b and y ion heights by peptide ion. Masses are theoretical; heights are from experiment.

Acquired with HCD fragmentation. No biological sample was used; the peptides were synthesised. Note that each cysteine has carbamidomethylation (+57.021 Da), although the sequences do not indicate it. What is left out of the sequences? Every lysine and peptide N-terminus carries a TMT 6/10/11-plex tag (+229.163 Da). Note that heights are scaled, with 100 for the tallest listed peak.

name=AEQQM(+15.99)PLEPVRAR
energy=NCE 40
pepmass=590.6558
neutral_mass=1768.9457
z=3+
Mass|Abund|ion
175.119|35|y1
201.632|3|y3^2
246.156|12|y2
299.693|71|y5^2
301.207|28|b1
364.214|6|y6^2
402.257|13|y3
420.756|2|y7^2
430.250|63|b2
469.283|38|y8^2
501.326|3|y4
558.308|96|b3
598.378|56|y5
686.367|100|b4
727.421|17|y6
833.402|13|b5
840.505|10|y7
937.558|33|y8

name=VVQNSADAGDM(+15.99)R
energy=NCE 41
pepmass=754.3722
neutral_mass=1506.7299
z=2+
Mass|Abund|ion
175.119|33|y1
322.154|33|y2
329.239|100|b1
428.307|61|b2
556.366|46|b3
565.240|11|y5
670.409|33|b4
757.441|24|b5
828.478|15|b6
943.505|67|b7
1014.542|11|b8
1071.563|9|b9
1186.590|35|b10

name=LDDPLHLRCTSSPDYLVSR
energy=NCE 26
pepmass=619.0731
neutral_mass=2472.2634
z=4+
Mass|Abund|ion
175.119|7|y1
237.655|4|y4^2
262.151|7|y2
361.219|36|y3
425.227|86|y7^2
458.281|11|b2
460.756|7|b6^2
468.743|14|y8^2
474.303|29|y4
513.271|14|b11^3
542.282|36|b12^3
564.283|18|y14^3
573.308|100|b3
612.975|54|b14^3
634.328|68|y16^3
637.367|32|y5
667.330|14|b15^3
670.361|7|b4
672.670|7|y17^3
705.024|11|b16^3
720.849|7|y12^2
752.394|25|y6
769.403|14|b11^2
777.391|29|y13^2
783.445|21|b5
812.919|54|b12^2
845.920|29|y14^2
849.446|25|y7
902.462|7|y15^2
918.959|32|b14^2
936.479|7|y8
1000.491|11|b15^2

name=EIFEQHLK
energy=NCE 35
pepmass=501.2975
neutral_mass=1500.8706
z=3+
Mass|Abund|ion
313.713|24|y3^2
359.213|30|b1
376.276|85|y1
472.297|53|b2
489.360|100|y2
507.266|9|b6^2
515.798|2|y6^2
563.808|1|b7^2
572.340|1|y7^2
619.365|49|b3
626.419|25|y3
748.408|61|b4
754.477|3|y4
876.466|49|b5
883.520|2|y5
1013.525|2|b6
1030.588|1|y6

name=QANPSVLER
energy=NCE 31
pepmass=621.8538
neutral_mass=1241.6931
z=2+
Mass|Abund|ion
175.119|100|y1
358.229|50|b1
429.266|38|b2
543.309|62|b3
700.399|50|y6
727.394|12|b5
814.442|25|y7
826.462|62|b6
885.479|75|y8
939.546|38|b7
1068.589|75|b8

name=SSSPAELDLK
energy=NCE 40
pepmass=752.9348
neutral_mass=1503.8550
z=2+
Mass|Abund|ion
317.202|37|b1
376.276|100|y1
404.234|29|b2
489.360|91|y2
491.266|37|b3
604.387|18|y3
659.356|17|b5
717.471|12|y4
788.399|22|b6
846.513|5|y5
901.483|7|b7
1014.603|15|y7
1016.510|29|b8
1129.594|7|b9

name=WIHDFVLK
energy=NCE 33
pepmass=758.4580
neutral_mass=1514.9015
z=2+
Mass|Abund|ion
376.276|63|y1
391.213|2|b4^2
416.250|100|b1
464.748|4|b5^2
489.360|44|y2
494.295|11|y6^2
514.282|3|b6^2
529.334|74|b2
550.837|5|y7^2
588.428|21|y3
666.393|22|b3
735.497|80|y4
781.419|72|b4
850.524|38|y5
928.488|16|b5
987.582|58|y6
1027.556|20|b6
1100.667|28|y7
1140.640|12|b7

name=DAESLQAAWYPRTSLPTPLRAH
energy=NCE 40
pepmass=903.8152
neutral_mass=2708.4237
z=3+
Mass|Abund|ion
156.077|100|y1
227.114|24|y2
345.197|76|b1
383.215|4|y3
416.234|15|b2
545.277|39|b3
593.352|10|y5
632.309|54|b4
673.389|9|y12^2
745.393|35|b5
791.452|25|y7
809.415|6|b12^2
847.960|4|y14^2
873.452|38|b6
944.489|32|b7
959.997|12|b15^2
991.568|10|y9
1015.526|44|b8
1039.568|5|y18^2
1059.047|11|b17^2
1083.084|4|y19^2
1092.616|12|y10
1147.606|7|y20^2
1164.115|8|b19^2
1183.124|11|y21^2
1201.605|10|b9

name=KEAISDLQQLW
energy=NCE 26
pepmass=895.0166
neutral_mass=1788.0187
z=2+
Mass|Abund|ion
205.097|3|y1
318.181|3|y2
446.240|2|y3
551.829|14|b6^2
587.428|1|b1
608.371|6|b7^2
672.400|24|b8^2
716.471|1|b2
736.430|100|b9^2
787.508|2|b3
792.972|84|b10^2
900.592|5|b4
987.624|2|b5
1102.651|6|b6
1215.735|6|b7
1343.793|9|b8
1471.852|4|b9

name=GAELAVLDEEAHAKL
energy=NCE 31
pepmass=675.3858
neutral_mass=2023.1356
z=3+
Mass|Abund|ion
287.192|2|b1
349.232|100|y4^2
358.229|3|b2
384.750|39|y5^2
449.271|13|y6^2
487.271|12|b3
489.360|60|y2
513.793|29|y7^2
560.397|92|y3
571.306|11|y8^2
600.355|19|b4
627.848|10|y9^2
671.393|58|b5
677.382|3|y10^2
697.456|47|y4
712.901|2|y11^2
732.880|20|b12^2
768.399|6|b13^2
768.493|13|y5
770.461|47|b6
869.483|1|y14^2
883.545|12|b7
897.536|6|y6
998.572|17|b8
1026.578|4|y7
1127.615|6|b9
1141.605|6|y8
1254.689|3|y9
1256.657|8|b10
1327.694|10|b11